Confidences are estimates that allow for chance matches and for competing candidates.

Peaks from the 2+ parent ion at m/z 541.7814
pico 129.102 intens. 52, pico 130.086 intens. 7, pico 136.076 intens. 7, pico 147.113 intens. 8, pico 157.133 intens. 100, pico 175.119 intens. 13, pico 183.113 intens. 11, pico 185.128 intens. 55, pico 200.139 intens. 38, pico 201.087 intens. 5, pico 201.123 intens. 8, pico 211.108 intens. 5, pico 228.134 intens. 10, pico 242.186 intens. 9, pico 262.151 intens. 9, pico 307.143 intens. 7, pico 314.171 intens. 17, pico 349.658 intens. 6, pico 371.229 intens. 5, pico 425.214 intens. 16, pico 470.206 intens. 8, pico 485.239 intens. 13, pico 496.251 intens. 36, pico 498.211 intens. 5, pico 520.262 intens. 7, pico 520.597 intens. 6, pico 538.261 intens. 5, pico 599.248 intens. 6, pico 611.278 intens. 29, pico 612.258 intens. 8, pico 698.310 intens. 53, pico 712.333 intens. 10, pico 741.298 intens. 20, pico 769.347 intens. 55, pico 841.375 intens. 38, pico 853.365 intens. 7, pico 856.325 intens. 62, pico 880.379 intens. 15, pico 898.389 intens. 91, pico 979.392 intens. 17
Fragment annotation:
  147.113 y1+
  307.143 y2+
  470.206 y3+
  599.248 y4+
  712.333 y5+
  841.375 y6+
  485.239 y7++
  242.186 b2+
  371.229 b3+
  129.102 y1-H2O+
  130.086 y1-NH3+
  136.076 Imm-Y
Candidate: LKELEYC(cam)K (90%)
Theoretical neutral mass: 1081.5478 Da | Share of listed intensity explained: 19% | From protein: Protein POF1B (POF1B, Q8WVV4) | Protein positions: 419-426 | Taxon: Homo sapiens | Neutral mass: 1081.548 Da

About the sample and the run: organism=Homo sapiens. The sample: material: laser-microdissected glomeruli from FFPE kidney allograft biopsy. Digested with trypsin. Instrument = Orbitrap Fusion Lumos.